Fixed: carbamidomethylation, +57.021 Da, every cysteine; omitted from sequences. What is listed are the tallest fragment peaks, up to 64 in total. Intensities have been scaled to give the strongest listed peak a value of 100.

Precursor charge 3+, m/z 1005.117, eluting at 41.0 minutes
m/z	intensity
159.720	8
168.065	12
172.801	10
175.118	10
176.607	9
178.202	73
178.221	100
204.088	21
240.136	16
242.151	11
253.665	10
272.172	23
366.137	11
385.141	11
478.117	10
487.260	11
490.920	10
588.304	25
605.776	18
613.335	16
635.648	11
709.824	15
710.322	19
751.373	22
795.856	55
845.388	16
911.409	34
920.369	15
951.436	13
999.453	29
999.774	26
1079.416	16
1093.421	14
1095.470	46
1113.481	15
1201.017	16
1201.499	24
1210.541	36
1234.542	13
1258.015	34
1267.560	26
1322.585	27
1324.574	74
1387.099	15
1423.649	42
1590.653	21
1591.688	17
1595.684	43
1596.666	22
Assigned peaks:
y11: 1324.574
b14(2+): 795.856
y8-H2O: 1095.470
y14: 1595.684
y12: 1423.649
y9: 1210.541
y7: 911.409
y21(2+): 1258.015
parent-NH3(3+): 999.453
y10: 1267.560
y5: 588.304
y2: 272.172
y6: 751.373
b12(2+) iso1: 710.322
y9(2+): 605.776
y20(2+): 1201.017
b6: 613.335
b15(2+): 845.388
b12(2+): 709.824
y8: 1113.481
y4: 487.260
b3: 242.151
y1: 175.118
Shortlist:
#1 AGLEKNYCRNPDGDVGGPW(+15.99)CYTTNPR (prob. 90%)
Formula: C127H189N39O43S2
Calculated mass: 3012.3243 Da
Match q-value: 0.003
Order not shown by the fragments: A1-L3, E4-K5, Y7-D12, G13-D14, T23-N24

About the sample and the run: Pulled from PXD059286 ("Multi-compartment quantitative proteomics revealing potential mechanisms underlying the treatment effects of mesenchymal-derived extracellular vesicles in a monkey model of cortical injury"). The sample was prepared from Macaca mulatta. The sample: material: depleted plasma; health: cortical injury of primary motor cortex; time: 14 days after injury (before second infusion). Peptides were generated by digestion with trypsin. MS2 spectra: HCD, acquired on Orbitrap Fusion Lumos.